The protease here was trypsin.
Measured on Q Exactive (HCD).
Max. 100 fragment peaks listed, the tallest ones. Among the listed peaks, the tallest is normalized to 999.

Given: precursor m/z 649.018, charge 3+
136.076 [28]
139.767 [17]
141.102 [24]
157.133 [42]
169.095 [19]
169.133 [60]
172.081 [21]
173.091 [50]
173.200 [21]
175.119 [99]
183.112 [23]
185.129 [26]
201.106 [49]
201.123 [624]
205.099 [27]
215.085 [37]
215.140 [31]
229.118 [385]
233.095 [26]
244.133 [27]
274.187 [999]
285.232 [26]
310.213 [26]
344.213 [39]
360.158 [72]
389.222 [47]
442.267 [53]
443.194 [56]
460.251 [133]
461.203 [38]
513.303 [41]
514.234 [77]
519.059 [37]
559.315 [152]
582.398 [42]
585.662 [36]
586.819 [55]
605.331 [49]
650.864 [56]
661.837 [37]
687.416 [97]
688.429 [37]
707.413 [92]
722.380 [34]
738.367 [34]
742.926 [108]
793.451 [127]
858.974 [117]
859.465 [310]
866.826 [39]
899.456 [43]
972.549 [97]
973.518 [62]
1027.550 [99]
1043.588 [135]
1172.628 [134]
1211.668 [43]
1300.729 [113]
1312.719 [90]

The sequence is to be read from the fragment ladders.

The uncharged mass of the precursor at m/z 649.018 (3+) is 1944.032 Da.

The y ladder begins at 19.018 (water plus a proton) and is read from the C-terminus:
y1 175.119: +156.101 = R
y2 274.187: +99.068 = V
y3 389.222: +115.035 = D
y4 460.251: +71.029 = A
y5 559.315: +99.064 = V
y6 687.416: +128.101 = K
y8 859.465: +172.049 = a gap consistent with D + G
y9 972.549: +113.084 = L/I
y10 1043.588: +71.039 = A
y11 1172.628: +129.040 = E
y12 1300.729: +128.101 = K
Gap between the last y ion and the whole peptide (MH+): 644.31 = a gap, not read here

The b series is read from the N-terminus and starts from a proton (1.007):
b2 229.118: +228.111 = a gap consistent with D + L/I, or E + V, or M + P
b3 360.158: +131.040 = M
b4 461.203: +101.045 = T
b ion 973.518: +512.315 = a gap, not read here

b 461.203 plus y 1300.729 differs from the neutral mass plus two protons by 184.11 = a gap consistent with A + L/I

Together the steps give [228.111 Da]MT[184.11 Da]KEAL[172.049 Da]KVADVR, with each open stretch written as its mass. Read L as L or I.

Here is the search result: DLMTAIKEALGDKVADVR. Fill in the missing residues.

- DL: calculated 228.111, observed 228.111
- AI: calculated 184.121, observed 184.11
- GD: calculated 172.048, observed 172.049
Whole peptide: calculated 1944.035 Da, measured 1944.032.

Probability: 0.99
Annotation: 175.119 y1+, 274.187 y2+, 389.222 y3+, 460.251 y4+, 559.315 y5+, 687.416 y6+, 344.213 y6++, 859.465 y8+, 972.549 y9+, 1043.588 y10+, 1172.628 y11+, 586.819 y11++, 1300.729 y12+, 650.864 y12++, 707.413 y13++, 742.926 y14++, 793.451 y15++, 858.974 y16++, 229.118 b2+, 360.158 b3+, 461.203 b4+, 973.518 b9+, 443.194 b4-H2O+, 514.234 b5-H2O+, 201.123 a2+, 157.133 int(AI-CO), 173.091 int(TA), 185.129 int(AI), 205.099 int(MT-CO), 215.085 int(MT-H2O), 233.095 int(MT), 442.267 int(AIKE)